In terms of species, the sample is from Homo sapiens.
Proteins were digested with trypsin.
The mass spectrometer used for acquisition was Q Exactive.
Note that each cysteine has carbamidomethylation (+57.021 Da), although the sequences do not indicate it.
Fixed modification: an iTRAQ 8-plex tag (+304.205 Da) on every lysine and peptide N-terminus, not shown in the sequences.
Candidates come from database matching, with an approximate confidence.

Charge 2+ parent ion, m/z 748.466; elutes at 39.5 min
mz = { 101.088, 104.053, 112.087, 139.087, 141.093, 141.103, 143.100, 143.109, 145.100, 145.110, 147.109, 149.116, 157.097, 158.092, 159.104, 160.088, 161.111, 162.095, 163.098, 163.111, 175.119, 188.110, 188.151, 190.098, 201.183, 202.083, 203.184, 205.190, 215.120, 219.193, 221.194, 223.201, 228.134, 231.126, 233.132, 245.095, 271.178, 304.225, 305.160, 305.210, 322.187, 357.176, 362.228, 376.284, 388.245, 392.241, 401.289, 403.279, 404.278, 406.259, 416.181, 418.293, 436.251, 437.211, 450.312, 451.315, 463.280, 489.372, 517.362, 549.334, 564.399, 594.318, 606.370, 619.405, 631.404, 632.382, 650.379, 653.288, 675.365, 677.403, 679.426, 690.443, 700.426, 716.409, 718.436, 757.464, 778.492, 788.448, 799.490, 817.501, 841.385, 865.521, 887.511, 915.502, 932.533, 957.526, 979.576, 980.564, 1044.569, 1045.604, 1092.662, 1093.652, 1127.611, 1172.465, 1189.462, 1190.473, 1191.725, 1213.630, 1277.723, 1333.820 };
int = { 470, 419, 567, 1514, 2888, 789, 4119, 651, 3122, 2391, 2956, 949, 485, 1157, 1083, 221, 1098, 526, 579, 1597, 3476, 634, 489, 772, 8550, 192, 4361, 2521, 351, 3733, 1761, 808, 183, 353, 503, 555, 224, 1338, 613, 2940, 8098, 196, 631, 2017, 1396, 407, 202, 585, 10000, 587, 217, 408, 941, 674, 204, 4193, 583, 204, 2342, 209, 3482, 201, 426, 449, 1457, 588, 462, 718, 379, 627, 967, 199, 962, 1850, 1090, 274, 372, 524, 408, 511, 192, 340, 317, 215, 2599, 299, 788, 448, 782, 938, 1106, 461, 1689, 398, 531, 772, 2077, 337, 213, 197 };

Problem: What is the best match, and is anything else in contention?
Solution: VINSVDIK
P(correct): 0.99

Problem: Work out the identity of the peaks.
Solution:
ion	m/z
cleaved tag	305.210
a1	376.284
b1	404.278
y1	451.315
a2	489.372
b2	517.362
y2	564.399
b3	631.404
y3	679.426
a4	690.443
b4-H2O	700.426
b4	718.436
y4	778.492
b5-H2O	799.490
b5	817.501
y5	865.521
b6-NH3	915.502
b6	932.533
y6	979.576
b7	1045.604